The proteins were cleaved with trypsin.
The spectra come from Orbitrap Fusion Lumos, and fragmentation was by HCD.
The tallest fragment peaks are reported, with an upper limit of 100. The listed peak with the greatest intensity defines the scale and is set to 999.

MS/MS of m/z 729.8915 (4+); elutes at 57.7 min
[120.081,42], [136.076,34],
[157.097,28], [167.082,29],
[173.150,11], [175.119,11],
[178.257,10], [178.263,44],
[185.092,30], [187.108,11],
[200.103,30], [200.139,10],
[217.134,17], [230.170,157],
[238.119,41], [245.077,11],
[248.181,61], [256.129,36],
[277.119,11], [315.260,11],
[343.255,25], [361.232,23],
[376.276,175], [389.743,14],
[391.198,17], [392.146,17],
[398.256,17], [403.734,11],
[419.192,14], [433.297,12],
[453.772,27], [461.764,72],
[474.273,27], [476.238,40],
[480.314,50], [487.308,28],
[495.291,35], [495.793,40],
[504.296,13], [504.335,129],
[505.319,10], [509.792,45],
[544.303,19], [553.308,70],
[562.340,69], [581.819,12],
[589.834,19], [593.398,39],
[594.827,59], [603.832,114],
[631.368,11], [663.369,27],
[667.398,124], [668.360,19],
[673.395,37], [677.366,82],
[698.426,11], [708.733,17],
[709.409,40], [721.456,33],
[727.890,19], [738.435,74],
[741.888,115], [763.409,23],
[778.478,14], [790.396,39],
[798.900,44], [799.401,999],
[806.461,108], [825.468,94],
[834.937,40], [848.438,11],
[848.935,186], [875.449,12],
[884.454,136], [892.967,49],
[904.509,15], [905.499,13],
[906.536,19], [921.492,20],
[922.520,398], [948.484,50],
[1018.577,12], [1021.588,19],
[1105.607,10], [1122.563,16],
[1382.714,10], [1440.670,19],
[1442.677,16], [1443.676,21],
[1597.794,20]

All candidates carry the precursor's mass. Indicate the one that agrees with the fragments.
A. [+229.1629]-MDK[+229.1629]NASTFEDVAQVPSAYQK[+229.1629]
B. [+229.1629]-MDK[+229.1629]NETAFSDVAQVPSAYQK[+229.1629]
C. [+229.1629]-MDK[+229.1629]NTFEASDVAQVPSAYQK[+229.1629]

Candidate A. Count the b and y ions that match: 22 for A, 17 for B and 16 for C.

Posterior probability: 0.99
Labelled peaks:
imm F	120.081
imm Y	136.076
int(PS-CO)	157.097
int(PS-H2O)	167.082
int(PS)	185.092
int(AQ)	200.103
tag ion	230.170
int(PSA-H2O)	238.119
int(ED)	245.077
int(PSA)	256.129
int(FE)	277.119
y1	376.276
int(FED)	392.146
int(PSAY)	419.192
y6 2+	461.764
b4 2+	474.273
b2	476.238
y2-NH3	487.308
y2	504.335
b5 2+	509.792
b6-H2O 2+	544.303
b6 2+	553.308
b7-H2O 2+	594.827
b7 2+	603.832
y3	667.398
b8-H2O 2+	668.360
b8 2+	677.366
y4	738.435
b9 2+	741.888
b10-H2O 2+	790.396
b10 2+	799.401
y5	825.468
b11 2+	848.935
b12-H2O 2+	875.449
b12 2+	884.454
y6-H2O	904.509
y6-NH3	905.499
y6	922.520
b13 2+	948.484
b5	1018.577
y7	1021.588
b6	1105.607
b10	1597.794